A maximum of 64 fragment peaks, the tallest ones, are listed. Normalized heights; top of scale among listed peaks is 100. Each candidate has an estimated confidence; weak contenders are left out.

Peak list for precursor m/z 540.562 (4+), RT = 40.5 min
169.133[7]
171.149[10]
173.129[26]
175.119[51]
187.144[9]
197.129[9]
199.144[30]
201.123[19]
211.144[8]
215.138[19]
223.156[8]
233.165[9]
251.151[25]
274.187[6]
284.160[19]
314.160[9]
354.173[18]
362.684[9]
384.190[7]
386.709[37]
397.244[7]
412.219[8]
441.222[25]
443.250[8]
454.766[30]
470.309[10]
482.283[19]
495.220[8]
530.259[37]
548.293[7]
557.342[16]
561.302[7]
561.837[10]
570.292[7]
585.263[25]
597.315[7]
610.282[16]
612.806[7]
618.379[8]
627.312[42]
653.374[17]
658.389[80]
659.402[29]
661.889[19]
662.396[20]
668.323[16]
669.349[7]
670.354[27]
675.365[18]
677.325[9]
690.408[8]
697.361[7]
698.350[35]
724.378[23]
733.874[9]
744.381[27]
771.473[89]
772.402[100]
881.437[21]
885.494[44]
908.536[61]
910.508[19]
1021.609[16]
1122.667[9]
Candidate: (+57.02)-NTKEPPLSLTIHLTSPVVR
Confidence: 0.35
Other candidates: NTK(+57.02)EPPLSLTIHLTSPVVR - 0.30; NTKE(+57.02)PPLSLTIHLTSPVVR - 0.05; none of these - 0.30
The peaks do not settle the modification site.
Observed mass: 2158.219 Da
Fragment assignments (best match):
- int PV-CO, 169.133
- int VV-CO, 171.149
- int LS-CO, 173.129
- y1+, 175.119
- int LT-CO, 187.144
- int PV, 197.129
- int VV, 199.144
- int LS, 201.123
- int PL, 211.144
- int LT, 215.138
- int IH-CO, 223.156
- int IH, 251.151
- y2+, 274.187
- int SPV, 284.160
- b5++, 314.160
- b6-NH3++, 354.173
- b6++, 362.684
- b3-NH3+, 384.190
- y8++, 454.766
- y4+, 470.309
- b4+, 530.259
- y5+, 557.342
- b10-NH3++, 561.302
- y10++, 561.837
- b5-NH3+, 610.282
- y11++, 618.379
- b5+, 627.312
- y12-NH3++, 653.374
- y6+, 658.389
- y12++, 661.889
- y12++ iso1, 662.396
- y7+, 771.473
- y8+, 908.536
- y9+, 1021.609
- y10+, 1122.667

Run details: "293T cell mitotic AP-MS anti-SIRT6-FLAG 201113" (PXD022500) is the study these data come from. Sample from Homo sapiens. Experimental condition: strain: HEK293T; material: cells; treatment: paclitaxel (mitotic arrest); time: mitosis; medium: DMEM with 10% fetal bovine serum; extract: anti-FLAG immunoprecipitation, in-gel digest. The proteins had been digested by trypsin. Note that the data were acquired on Q Exactive HF with HCD fragmentation.